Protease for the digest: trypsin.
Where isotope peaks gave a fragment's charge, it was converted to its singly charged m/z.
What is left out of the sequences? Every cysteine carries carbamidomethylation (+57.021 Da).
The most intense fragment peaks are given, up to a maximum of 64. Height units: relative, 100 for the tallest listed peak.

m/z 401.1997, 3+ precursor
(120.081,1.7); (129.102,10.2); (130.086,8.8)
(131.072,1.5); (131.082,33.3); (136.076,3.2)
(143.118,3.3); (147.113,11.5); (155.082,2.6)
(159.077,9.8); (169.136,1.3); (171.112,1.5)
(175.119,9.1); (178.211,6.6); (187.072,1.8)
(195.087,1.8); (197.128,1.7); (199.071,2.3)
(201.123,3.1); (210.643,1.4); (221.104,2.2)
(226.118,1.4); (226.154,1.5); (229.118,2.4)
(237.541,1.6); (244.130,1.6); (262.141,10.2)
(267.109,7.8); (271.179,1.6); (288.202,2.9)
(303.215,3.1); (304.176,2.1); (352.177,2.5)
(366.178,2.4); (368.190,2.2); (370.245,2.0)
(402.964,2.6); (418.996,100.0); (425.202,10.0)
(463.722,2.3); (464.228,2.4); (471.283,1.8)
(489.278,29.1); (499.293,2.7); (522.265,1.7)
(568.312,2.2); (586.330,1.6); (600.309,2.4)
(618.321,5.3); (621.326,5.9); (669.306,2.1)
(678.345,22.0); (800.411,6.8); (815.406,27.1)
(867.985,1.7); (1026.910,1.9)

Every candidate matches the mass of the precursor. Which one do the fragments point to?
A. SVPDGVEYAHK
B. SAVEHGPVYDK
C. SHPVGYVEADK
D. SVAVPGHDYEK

B, that is, SAVEHGPVYDK. Match counts for b and y ions: 1 for A, 8 for B, 2 for C and 2 for D.

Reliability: high, 99%
Annotation:
a2	131.082
y7	815.406
y6	678.345
y1	147.113
y2	262.141
y1-H2O	129.102
y3	425.202
b2	159.077
y1-NH3	130.086
y5	621.326
imm. Y	136.076
internal VEH	366.178
y8-H2O(2+) 13C	464.228
y8-H2O(2+)	463.722
y9(2+)	522.265
y2-H2O	244.130